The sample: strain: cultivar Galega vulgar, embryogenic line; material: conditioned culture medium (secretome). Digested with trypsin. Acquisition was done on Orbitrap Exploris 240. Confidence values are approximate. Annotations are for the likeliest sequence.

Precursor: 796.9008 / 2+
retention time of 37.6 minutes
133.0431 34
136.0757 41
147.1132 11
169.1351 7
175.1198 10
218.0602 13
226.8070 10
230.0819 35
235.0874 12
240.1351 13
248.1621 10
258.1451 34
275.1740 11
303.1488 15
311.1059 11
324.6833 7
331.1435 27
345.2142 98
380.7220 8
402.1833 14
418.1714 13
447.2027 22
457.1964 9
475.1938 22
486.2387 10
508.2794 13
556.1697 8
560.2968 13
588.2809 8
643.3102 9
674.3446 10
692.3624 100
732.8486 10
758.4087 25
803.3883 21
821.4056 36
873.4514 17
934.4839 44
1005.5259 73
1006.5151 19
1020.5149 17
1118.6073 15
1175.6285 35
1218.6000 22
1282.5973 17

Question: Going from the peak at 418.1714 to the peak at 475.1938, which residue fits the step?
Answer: The interval measures 57.0224 and matches glycine (G), residue mass 57.0215.

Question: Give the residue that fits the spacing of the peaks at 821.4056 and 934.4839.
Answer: They sit 113.0783 apart, and that matches leucine or isoleucine (L/I) (residue mass 113.0841).

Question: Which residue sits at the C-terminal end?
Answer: Lysine, i.e. K.

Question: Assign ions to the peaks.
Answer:
* 147.1132 = y1 +K
* 248.1621 = y2 +T
* 345.2142 = y3 +P
* 508.2794 = y4 +Y
* 692.3624 = y6 +PS
* 821.4056 = y7 +E
* 934.4839 = y8 +I
* 1005.5259 = y9 +A
* 1118.6073 = y10 +I
* 1175.6285 = y11 +G
* 258.1451 = b3 +SGL
* 418.1714 = b4 +C[+57.0215]
* 475.1938 = b5 +G
* 588.2809 = b6 +I
* 674.3446 = y6-18
* 803.3883 = y7-18
* 240.1351 = b3-18
* 447.2027 = a5
* 218.0602 = C[+57.0215]G internal
* 331.1435 = GLC[+57.0215] internal
* 402.1833 = C[+57.0215]GIA internal
* 133.0431 = imm C(cam)
* 136.0757 = imm Y

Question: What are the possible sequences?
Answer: SGLC[+57.0215]GIAIEPSYPTK (very high, 99%)

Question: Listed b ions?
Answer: b3, b4, b5 and b6.

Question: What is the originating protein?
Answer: Actinidain (OLEA9_A008835, A0A8S0PU05), residues 343 to 357; the same sequence is also encoded elsewhere (other genes: 1).

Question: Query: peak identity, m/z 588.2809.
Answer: The annotation at m/z 588.2809 is b6, which stands for the first 6 residues (SGLCGI), charge 1+.

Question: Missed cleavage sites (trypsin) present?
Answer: No.